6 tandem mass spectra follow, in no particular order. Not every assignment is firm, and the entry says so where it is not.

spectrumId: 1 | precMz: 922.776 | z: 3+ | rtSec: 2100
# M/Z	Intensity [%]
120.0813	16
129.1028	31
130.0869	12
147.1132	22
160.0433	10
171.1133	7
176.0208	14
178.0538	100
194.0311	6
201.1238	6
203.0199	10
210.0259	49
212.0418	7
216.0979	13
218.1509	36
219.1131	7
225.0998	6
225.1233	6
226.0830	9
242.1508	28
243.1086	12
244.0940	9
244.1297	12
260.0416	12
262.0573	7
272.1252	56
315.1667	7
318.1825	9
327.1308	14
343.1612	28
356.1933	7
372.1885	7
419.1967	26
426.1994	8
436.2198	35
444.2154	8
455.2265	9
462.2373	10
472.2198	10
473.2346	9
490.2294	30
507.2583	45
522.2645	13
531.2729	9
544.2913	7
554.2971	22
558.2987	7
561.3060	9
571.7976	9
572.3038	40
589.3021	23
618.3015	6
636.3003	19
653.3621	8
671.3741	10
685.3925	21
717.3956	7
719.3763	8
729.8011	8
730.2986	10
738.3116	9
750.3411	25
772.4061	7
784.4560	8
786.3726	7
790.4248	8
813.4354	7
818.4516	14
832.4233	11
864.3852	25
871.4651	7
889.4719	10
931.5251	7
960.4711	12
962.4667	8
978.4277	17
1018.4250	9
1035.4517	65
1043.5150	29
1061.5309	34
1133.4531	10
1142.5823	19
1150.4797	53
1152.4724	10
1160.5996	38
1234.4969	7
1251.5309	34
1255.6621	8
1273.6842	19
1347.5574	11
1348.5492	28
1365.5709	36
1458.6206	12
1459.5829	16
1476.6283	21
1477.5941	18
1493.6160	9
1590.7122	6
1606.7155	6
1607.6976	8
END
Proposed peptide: GDVAFVKDQTVIQNTDGNNNEAW(+31.99)AK
Confidence: 0.90
Close rivals: none
Elemental formula: C117H180N34O44
Fragment ions:
- 120.0813: immonium F
- 129.1028: y1-H2O
- 130.0869: y1-NH3
- 147.1132: y1
- 171.1133: int(VA)
- 201.1238: y2-NH3
- 216.0979: int(NT)
- 218.1509: y2
- 219.1131: int(AF)
- 242.1508: int(IQ)
- 243.1086: int(QN)
- 244.0940: int(DQ)
- 244.1297: a3
- 272.1252: b3
- 315.1667: a4
- 318.1825: int(VAF)
- 343.1612: b4
- 356.1933: int(IQN)
- 372.1885: int(KDQ)
- 419.1967: y3-NH3
- 436.2198: y3
- 462.2373: a5
- 472.2198: b5-H2O
- 473.2346: int(KDQT)
- 490.2294: b5
- 507.2583: y4
- 522.2645: b10-H2O++
- 531.2729: b10++
- 561.3060: a6
- 571.7976: b11-H2O++
- 589.3021: b6
- 636.3003: y5
- 717.3956: b7
- 738.3116: y13-H2O++
- 750.3411: y6
- 832.4233: b8
- 864.3852: y7
- 978.4277: y8
- 1018.4250: y9-NH3
- 1035.4517: y9
- 1043.5150: b10-H2O
- 1061.5309: b10
- 1133.4531: y10-NH3
- 1142.5823: b11-H2O
- 1150.4797: y10
- 1160.5996: b11
- 1234.4969: y11-NH3
- 1251.5309: y11
- 1255.6621: b12-H2O
- 1273.6842: b12
- 1347.5574: y12-H2O
- 1348.5492: y12-NH3
- 1365.5709: y12
- 1606.7155: y14

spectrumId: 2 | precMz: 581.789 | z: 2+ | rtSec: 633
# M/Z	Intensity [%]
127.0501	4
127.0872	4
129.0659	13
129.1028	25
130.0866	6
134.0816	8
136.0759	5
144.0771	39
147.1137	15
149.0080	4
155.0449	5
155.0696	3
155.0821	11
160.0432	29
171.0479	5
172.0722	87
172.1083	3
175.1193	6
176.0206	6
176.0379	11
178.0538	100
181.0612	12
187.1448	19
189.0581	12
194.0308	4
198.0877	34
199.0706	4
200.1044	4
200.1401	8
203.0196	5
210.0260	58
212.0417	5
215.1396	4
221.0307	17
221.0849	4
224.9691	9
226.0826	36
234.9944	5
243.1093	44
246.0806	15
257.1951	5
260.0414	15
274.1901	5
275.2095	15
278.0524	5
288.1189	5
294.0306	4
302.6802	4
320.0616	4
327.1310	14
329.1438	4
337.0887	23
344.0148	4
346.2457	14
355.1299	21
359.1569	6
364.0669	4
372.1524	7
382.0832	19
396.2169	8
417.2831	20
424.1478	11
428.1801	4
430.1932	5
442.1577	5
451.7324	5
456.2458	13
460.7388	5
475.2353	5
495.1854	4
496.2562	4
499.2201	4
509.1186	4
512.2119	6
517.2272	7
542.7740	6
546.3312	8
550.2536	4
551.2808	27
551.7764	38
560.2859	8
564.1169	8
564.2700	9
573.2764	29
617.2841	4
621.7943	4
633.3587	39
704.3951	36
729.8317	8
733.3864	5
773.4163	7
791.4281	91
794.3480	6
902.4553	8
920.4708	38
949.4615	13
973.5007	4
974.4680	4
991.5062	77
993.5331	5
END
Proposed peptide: (+43.01)-QAESASEAAKK
Confidence: 0.80
Close rivals: none
Fragment ions:
- 129.1028: y1-H2O
- 130.0866: y1-NH3
- 144.0771: a1
- 147.1137: y1
- 172.0722: b1
- 200.1401: int(AK)
- 226.0826: b2-NH3
- 243.1093: b2
- 275.2095: y2
- 288.1189: int(AES)
- 346.2457: y3
- 355.1299: b3-NH3
- 359.1569: int(AESA)
- 372.1524: b3
- 396.2169: y8++
- 417.2831: y4
- 442.1577: b4-NH3
- 451.7324: y9-H2O++
- 460.7388: y9++
- 496.2562: y10++
- 512.2119: b5-H2O
- 546.3312: y5
- 573.2764: precursor-NH3++
- 633.3587: y6
- 704.3951: y7
- 773.4163: y8-H2O
- 791.4281: y8
- 902.4553: y9-H2O
- 920.4708: y9
- 973.5007: y10-H2O
- 991.5062: y10

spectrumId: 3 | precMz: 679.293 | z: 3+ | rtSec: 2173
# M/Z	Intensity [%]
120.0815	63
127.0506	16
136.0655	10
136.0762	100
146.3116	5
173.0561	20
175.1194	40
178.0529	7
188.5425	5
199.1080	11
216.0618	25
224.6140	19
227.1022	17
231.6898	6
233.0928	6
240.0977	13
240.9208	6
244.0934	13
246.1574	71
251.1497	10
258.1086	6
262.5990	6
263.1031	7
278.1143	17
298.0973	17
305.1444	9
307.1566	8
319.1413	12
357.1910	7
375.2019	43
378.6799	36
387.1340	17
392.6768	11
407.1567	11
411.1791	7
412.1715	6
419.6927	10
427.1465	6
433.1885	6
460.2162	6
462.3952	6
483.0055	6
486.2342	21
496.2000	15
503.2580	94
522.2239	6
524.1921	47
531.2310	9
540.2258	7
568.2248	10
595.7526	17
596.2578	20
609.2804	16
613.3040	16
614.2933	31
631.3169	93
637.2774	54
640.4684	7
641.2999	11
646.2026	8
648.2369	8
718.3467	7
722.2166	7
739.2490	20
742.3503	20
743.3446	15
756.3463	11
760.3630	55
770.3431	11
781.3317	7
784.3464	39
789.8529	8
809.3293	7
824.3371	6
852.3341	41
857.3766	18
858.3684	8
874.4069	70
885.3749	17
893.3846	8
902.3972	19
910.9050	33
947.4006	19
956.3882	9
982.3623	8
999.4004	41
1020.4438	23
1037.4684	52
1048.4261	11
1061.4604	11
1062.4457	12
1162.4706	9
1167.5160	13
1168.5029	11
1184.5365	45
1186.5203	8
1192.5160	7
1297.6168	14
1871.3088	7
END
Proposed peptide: (+43.01)-GDPEC(+57.02)HLFYNEQQEAR
Confidence: 0.80
Close rivals: none
Fragment ions:
- 120.0815: immonium F
- 136.0762: immonium Y
- 175.1194: y1
- 199.1080: int(PE-CO)
- 216.0618: b2
- 227.1022: int(PE)
- 240.0977: int(EQ-H2O)
- 244.0934: int(NE)
- 246.1574: y2
- 251.1497: int(HL)
- 258.1086: int(EQ)
- 278.1143: int(YN)
- 298.0973: int(C(+57.02)H)
- 307.1566: y5-H2O++
- 357.1910: y3-H2O
- 375.2019: y3
- 387.1340: int(PEC(+57.02))
- 407.1567: int(YNE)
- 411.1791: int(C(+57.02)HL)
- 486.2342: y4-NH3
- 503.2580: y4
- 524.1921: int(PEC(+57.02)H)
- 540.2258: int(EC(+57.02)HL)
- 613.3040: y5-H2O
- 614.2933: y5-NH3
- 631.3169: y5
- 637.2774: int(PEC(+57.02)HL)
- 739.2490: b6
- 742.3503: y6-H2O
- 760.3630: y6
- 784.3464: int(PEC(+57.02)HLF)
- 824.3371: a7
- 852.3341: b7
- 857.3766: y7-NH3
- 874.4069: y7
- 902.3972: y14-NH3++
- 910.9050: y14++
- 999.4004: b8
- 1020.4438: y8-NH3
- 1037.4684: y8
- 1162.4706: b9
- 1167.5160: y9-NH3
- 1184.5365: y9
- 1297.6168: y10

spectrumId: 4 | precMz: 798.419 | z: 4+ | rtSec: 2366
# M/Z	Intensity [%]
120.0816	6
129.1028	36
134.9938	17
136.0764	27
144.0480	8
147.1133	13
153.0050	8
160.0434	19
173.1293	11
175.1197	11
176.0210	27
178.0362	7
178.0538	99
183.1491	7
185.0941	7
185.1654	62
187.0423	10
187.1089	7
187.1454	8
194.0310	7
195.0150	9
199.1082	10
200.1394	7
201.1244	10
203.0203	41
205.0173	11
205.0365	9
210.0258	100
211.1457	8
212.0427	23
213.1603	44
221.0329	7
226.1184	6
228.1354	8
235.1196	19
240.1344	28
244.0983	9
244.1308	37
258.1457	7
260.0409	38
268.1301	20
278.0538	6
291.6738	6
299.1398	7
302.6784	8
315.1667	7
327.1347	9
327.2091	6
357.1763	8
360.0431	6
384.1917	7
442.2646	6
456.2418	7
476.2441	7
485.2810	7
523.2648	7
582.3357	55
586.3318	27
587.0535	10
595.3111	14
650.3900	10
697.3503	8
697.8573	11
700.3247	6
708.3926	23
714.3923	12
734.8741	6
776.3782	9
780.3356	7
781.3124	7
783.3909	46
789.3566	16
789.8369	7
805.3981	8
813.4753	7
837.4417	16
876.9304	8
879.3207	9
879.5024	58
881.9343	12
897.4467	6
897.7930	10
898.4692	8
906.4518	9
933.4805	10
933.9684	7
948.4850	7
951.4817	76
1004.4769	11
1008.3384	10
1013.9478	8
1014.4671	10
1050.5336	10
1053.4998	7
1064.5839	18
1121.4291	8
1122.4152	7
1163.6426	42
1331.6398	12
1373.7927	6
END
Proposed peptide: SGVASVESSSGEAFHVGKTPIVGQPSIPGGPVR
Confidence: 0.90
Close rivals: none
Elemental formula: C139H224N40O46
Cleavage: one end was not made by the enzyme
Fragment ions:
- 120.0816: immonium F
- 175.1197: y1
- 226.1184: b3-H2O
- 244.1308: b3
- 291.6738: y6++
- 315.1667: b4
- 384.1917: b5-H2O
- 485.2810: y5
- 582.3357: y6
- 879.5024: y9
- 1064.5839: y11
- 1163.6426: y12
- 1373.7927: y14

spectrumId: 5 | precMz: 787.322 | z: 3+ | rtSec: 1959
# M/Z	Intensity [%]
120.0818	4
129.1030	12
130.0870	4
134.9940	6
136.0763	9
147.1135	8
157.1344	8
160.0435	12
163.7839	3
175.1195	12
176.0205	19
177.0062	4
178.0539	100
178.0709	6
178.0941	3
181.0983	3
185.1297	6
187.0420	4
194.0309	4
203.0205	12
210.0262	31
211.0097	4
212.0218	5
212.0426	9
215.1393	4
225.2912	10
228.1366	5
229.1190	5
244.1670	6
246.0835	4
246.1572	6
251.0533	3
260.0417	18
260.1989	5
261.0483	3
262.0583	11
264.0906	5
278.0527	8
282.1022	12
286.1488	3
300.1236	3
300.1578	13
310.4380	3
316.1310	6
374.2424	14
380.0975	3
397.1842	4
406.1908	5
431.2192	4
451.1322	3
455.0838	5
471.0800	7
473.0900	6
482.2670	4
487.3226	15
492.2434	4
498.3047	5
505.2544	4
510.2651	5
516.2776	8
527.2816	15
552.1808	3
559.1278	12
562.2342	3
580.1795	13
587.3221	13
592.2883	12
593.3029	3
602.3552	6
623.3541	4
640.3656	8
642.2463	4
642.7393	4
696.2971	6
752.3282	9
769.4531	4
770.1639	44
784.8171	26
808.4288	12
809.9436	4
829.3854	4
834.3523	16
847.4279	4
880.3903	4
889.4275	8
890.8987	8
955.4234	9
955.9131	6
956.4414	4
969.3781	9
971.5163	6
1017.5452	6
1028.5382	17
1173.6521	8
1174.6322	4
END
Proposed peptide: MPC(+47.98)AELVREPGC(+57.02)GC(+57.02)C(+57.02)SVC(+57.02)AR
Confidence: 0.85
Close rivals: none
Elemental formula: C89H150N30O33S6
Fragment ions:
- 175.1195: y1
- 246.1572: y2
- 380.0975: b3
- 406.1908: y3
- 451.1322: b4
- 505.2544: y4
- 552.1808: a5
- 580.1795: b5
- 592.2883: y5
- 642.2463: y11++
- 696.2971: b12++
- 752.3282: y6
- 784.8171: y13++
- 834.3523: y14++
- 890.8987: y15++
- 955.4234: y16++
- 969.3781: y8

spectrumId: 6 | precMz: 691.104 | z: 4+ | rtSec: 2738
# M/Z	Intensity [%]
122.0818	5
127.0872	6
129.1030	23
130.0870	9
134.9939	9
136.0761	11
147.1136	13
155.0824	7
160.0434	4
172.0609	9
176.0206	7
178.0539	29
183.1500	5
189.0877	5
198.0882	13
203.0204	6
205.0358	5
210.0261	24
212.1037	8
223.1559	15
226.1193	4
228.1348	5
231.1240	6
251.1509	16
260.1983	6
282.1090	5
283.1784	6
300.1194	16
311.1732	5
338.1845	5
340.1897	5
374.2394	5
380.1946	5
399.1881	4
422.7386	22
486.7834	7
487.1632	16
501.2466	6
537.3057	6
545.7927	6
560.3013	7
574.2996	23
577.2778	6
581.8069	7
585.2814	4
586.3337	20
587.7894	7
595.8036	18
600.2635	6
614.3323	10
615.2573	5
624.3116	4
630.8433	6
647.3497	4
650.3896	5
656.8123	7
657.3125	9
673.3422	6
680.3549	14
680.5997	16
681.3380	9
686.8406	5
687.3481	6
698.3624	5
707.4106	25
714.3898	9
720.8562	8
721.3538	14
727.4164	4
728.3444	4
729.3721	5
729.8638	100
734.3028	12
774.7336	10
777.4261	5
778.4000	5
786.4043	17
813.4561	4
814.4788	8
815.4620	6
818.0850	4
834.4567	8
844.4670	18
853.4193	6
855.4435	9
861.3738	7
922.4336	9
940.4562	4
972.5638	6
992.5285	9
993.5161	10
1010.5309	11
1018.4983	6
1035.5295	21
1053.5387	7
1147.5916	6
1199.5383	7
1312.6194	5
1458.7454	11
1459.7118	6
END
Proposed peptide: (+43.01)-GPLEHLYSLHIPNC(+57.02)DKHGLYNLK
Confidence: 0.80
Close rivals: none
Fragment ions:
- 129.1030: y1-H2O
- 130.0870: y1-NH3
- 136.0761: immonium Y
- 147.1136: y1
- 198.0882: b2
- 212.1037: int(PN)
- 223.1559: int(HL-CO)
- 228.1348: int(NL)
- 251.1509: int(HL)
- 260.1983: y2
- 283.1784: a3
- 311.1732: b3
- 338.1845: int(SLH)
- 340.1897: int(PLE)
- 374.2394: y3
- 380.1946: int(LEH)
- 422.7386: y7++
- 486.7834: y8++
- 487.1632: int(PNC(+57.02)D)
- 501.2466: int(HLYS)
- 537.3057: y4
- 577.2778: b5
- 595.8036: b10++
- 615.2573: int(PNC(+57.02)DK)
- 624.3116: y10++
- 650.3896: y5
- 681.3380: y11++
- 686.8406: precursor-NH3++++
- 707.4106: y6
- 720.8562: y12-H2O++
- 721.3538: y12-NH3++
- 729.8638: y12++
- 774.7336: y19+++
- 786.4043: y13++
- 844.4670: y7
- 853.4193: b7
- 855.4435: y21+++
- 940.4562: b8
- 972.5638: y8
- 1035.5295: b9-H2O
- 1053.5387: b9

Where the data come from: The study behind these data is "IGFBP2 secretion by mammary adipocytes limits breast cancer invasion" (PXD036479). This sample is of Homo sapiens origin. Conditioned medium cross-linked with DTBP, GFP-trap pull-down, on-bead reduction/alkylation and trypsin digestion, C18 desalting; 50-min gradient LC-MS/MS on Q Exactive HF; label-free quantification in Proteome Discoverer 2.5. Sample details: material: conditioned medium; extract: GFP-trap immunoprecipitation after DTBP cross-linking. Enzymatic digestion was performed using trypsin. Spectra from Q Exactive HF, fragmentation method HCD.